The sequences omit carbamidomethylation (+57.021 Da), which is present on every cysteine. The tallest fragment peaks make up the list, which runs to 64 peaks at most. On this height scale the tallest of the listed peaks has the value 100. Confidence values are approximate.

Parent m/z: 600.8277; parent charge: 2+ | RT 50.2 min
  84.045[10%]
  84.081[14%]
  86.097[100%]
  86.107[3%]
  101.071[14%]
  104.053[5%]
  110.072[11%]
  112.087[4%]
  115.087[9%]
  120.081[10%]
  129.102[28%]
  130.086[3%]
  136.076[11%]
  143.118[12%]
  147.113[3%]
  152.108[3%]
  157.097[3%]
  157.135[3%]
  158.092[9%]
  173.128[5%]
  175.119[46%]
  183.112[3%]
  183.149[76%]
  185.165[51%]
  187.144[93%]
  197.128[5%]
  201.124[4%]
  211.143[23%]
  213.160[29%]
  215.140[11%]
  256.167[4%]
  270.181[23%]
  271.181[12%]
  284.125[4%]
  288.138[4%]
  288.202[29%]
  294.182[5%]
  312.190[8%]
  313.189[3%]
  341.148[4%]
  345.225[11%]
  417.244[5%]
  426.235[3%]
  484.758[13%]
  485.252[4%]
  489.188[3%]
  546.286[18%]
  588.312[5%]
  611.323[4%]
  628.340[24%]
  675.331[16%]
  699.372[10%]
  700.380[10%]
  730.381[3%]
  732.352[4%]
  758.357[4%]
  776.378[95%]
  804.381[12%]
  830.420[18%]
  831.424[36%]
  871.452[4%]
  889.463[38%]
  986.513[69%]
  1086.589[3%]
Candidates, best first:
- TLPLTEEEIR (secure)
Modified residues: none; Molecular formula: C52H89N13O19; Theoretical neutral mass: 1199.6398 Da; Mass error: +0.9 ppm; Measured neutral mass: 1199.641 Da; Residues whose order the peaks leave open: T1-L2
Interpreted peaks:
  84.045[10%] <imm E-H2O>
  84.081[14%] <?>
  86.097[100%] <imm L/I>
  86.107[3%] <?>
  101.071[14%] <?>
  104.053[5%] <?>
  110.072[11%] <?>
  112.087[4%] <imm R-NH3>
  115.087[9%] <?>
  120.081[10%] <?>
  129.102[28%] <?>
  130.086[3%] <?>
  136.076[11%] <?>
  143.118[12%] <?>
  147.113[3%] <?>
  152.108[3%] <?>
  157.097[3%] <?>
  157.135[3%] <?>
  158.092[9%] <y1-NH3>
  173.128[5%] <?>
  175.119[46%] <y1>
  183.112[3%] <?>
  183.149[76%] <LP-CO internal>
  185.165[51%] <?>
  187.144[93%] <a2>
  197.128[5%] <b2-H2O>
  201.124[4%] <?>
  211.143[23%] <LP internal>
  213.160[29%] <?>
  215.140[11%] <b2>
  256.167[4%] <?>
  270.181[23%] <?>
  271.181[12%] <y2-NH3>
  284.125[4%] <?>
  288.138[4%] <?>
  288.202[29%] <y2>
  294.182[5%] <b3-H2O>
  312.190[8%] <b3>
  313.189[3%] <?>
  341.148[4%] <?>
  345.225[11%] <?>
  417.244[5%] <y3>
  426.235[3%] <?>
  484.758[13%] <y8-H2O++>
  485.252[4%] <y8-NH3++>
  489.188[3%] <?>
  546.286[18%] <y4>
  588.312[5%] <?>
  611.323[4%] <?>
  628.340[24%] <?>
  675.331[16%] <y5>
  699.372[10%] <?>
  700.380[10%] <?>
  730.381[3%] <?>
  732.352[4%] <?>
  758.357[4%] <y6-H2O>
  776.378[95%] <y6>
  804.381[12%] <?>
  830.420[18%] <?>
  831.424[36%] <?>
  871.452[4%] <y7-H2O>
  889.463[38%] <y7>
  986.513[69%] <y8>
  1086.589[3%] <?>

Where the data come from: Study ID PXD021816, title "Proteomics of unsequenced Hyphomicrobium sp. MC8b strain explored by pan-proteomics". Material from Hyphomicrobium sp. MC8b was analysed. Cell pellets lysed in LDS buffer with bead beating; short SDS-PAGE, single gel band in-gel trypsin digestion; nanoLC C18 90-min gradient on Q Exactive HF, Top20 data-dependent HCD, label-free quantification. The sample: strain: MC8b; material: cells; medium: mineral minimal medium; time: exponential phase; genome: PRJEB40967. Proteins were subjected to digestion with trypsin. Recorded on Q Exactive HF.